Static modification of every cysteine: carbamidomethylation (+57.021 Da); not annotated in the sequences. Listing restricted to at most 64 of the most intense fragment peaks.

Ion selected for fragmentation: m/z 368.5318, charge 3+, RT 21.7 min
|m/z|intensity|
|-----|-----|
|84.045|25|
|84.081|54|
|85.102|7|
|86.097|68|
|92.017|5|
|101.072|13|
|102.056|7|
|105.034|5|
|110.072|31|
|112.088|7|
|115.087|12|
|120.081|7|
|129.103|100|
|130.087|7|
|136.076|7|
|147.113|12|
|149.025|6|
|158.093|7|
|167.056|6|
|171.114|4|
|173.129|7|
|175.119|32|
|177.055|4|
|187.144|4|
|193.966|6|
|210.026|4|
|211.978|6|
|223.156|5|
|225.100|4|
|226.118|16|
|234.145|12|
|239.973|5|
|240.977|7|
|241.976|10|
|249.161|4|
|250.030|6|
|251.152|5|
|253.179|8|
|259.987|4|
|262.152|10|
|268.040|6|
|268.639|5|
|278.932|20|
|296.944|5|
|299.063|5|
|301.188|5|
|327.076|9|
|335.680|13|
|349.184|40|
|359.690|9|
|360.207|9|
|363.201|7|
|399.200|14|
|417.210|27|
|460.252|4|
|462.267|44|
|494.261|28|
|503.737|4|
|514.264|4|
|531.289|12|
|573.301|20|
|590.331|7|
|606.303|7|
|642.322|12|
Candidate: KGSGSPQISSR
Certainty: very strong, 99%
Mods: none
Chemical formula: C44H78N16O17
Precursor mass error: +0.4 ppm
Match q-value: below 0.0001
Order not fixed by the main ion series: K1-S5
Matched peaks: 84.045 = imm(Q-NH3); 84.081 = imm(K-NH3); 86.097 = imm(L/I); 101.072 = imm(Q); 112.088 = imm(R-NH3); 158.093 = y1-NH3; 175.119 = y1; 262.152 = y2; 335.680 = y6-NH3^2; 349.184 = y3; 399.200 = b5-H2O; 417.210 = b5; 462.267 = y4; 514.264 = b6; 573.301 = y5-NH3; 590.331 = y5; 642.322 = b7

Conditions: Organism of origin: Arabidopsis thaliana. The sample: material: seedlings, GFP immunoprecipitate. Proteolysis: trypsin. MS/MS acquired on Q Exactive Plus.